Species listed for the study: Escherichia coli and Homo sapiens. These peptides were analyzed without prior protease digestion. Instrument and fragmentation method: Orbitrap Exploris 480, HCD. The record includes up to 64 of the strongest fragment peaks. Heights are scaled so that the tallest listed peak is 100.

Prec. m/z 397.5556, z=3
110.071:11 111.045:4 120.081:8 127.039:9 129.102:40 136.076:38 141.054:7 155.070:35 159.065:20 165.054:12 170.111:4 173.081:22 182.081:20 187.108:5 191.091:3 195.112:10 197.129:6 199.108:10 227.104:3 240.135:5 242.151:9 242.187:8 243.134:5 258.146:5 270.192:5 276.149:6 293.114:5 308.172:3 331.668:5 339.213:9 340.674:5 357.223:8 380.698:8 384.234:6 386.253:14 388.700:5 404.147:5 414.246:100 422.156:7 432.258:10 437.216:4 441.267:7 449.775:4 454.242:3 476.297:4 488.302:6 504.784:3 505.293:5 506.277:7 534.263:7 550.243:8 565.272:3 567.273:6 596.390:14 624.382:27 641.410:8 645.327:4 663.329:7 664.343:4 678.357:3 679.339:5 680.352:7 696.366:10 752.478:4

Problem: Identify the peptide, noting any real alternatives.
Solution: RLSGPLKEQY - 99%

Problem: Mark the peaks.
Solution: y1 = 182.08; y4 = 567.27; b2 = 270.19; b3 = 357.22; b4 = 414.25; b6 = 624.38; b7 = 752.48; b8^2 = 441.27; b9^2 = 505.29; y2-17 = 293.11; y3-17 = 422.16; y5-17 = 663.33; y6-17^2 = 380.70; b3-18 = 339.21; b3-18^2 = 170.11; b8-18^2 = 432.26; a4 = 386.25; a6 = 596.39; KE-18 internal = 240.14; LK internal = 242.19; KE internal = 258.15; imm Y = 136.08